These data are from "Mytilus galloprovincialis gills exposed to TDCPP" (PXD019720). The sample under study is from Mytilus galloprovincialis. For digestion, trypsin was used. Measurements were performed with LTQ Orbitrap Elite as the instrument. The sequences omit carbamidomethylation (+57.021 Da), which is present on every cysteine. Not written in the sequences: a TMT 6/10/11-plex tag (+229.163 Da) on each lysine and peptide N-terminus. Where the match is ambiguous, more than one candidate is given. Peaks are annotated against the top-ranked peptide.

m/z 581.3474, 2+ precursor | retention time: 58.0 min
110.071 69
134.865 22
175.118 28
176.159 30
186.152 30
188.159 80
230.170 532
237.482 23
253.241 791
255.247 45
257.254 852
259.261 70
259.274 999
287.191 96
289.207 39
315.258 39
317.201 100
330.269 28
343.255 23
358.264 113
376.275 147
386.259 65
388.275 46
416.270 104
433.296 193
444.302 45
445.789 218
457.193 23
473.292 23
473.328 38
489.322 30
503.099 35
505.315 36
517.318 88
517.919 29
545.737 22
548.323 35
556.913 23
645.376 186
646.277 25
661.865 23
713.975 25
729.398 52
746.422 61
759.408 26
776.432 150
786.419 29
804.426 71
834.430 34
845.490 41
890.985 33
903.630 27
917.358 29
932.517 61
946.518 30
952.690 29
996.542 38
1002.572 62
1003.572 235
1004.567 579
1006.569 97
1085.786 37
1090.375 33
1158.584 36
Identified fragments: 230.17 is whole tag | 289.21 is a1 | 317.20 is b1 | 358.26 is y1-H2O | 376.28 is y1 | 388.28 is a2 | 416.27 is b2 | 433.30 is y2 | 489.32 is a3 | 517.32 is b3 | 548.32 is y3 | 645.38 is y4 | 729.40 is b5 | 746.42 is y5 | 786.42 is b6 | 845.49 is y6
Sequences that fit:
1) SVTPDGK [99%]
Theoretical neutral mass: 1160.6807 Da | Precursor error: -0.4 ppm | Matched intensity: 25% | Bonds covered: 6 of 6 | Measured neutral mass: 1160.680 Da